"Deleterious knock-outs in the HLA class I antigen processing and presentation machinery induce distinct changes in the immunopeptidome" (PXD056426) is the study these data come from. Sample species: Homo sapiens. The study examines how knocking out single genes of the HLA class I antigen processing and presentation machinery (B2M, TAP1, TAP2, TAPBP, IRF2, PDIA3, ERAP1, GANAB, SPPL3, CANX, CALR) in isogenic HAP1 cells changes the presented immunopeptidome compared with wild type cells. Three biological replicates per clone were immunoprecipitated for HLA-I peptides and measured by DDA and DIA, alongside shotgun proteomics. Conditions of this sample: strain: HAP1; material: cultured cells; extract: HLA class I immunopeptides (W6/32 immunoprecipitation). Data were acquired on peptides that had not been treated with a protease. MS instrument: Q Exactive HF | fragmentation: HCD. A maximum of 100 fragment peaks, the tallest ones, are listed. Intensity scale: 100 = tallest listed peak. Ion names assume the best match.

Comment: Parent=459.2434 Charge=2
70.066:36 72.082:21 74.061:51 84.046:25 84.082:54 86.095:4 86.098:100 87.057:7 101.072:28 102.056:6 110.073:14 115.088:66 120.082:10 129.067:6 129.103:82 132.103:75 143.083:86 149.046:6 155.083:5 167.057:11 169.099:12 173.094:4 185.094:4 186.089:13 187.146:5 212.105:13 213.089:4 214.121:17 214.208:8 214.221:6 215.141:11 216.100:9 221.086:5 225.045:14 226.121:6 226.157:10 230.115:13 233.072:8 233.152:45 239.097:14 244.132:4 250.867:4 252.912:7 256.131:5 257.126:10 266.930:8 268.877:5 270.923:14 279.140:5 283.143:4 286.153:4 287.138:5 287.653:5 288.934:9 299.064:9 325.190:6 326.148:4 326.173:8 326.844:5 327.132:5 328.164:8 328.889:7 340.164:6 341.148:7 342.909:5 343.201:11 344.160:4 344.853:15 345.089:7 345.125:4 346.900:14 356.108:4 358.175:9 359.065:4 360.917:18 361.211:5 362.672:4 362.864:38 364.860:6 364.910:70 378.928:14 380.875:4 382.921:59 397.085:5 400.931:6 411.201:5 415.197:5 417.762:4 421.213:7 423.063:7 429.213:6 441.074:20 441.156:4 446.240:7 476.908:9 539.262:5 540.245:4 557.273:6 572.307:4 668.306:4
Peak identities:
| m/z | ion |
|---|---|
| 132.10 | y1 |
| 233.15 | y2 |
| 361.21 | y3 |
| 143.08 | b2 |
| 214.12 | b3 |
| 328.16 | b4 |
| 429.21 | b5 |
| 557.27 | b6 |
| 215.14 | y2-H2O |
| 343.20 | y3-H2O |
| 572.31 | y5-H2O |
| 411.20 | b5-H2O |
| 539.26 | b6-H2O |
| 540.25 | b6-NH3 |
| 668.31 | b7-NH3 |
| 115.09 | a2 |
| 257.13 | internal AAN |
| 287.14 | internal ANT |
| 326.15 | internal NTQ-H2O |
| 340.16 | internal TQQ-H2O |
| 344.16 | internal NTQ |
| 358.18 | internal TQQ |
| 415.20 | internal ANTQ |
| 74.06 | imm T |
| 84.05 | imm Q-NH3 |
| 86.10 | imm L/I |
| 87.06 | imm N |
| 101.07 | imm Q |
Possible peptides:
1. AAANTQQTL: 99%
Modifications: none
Elemental formula: C37H64N12O15
Mass error: +11.8 ppm
Share of listed intensity explained: 42%
Species: Homo sapiens
Order not fixed by the main ion series: none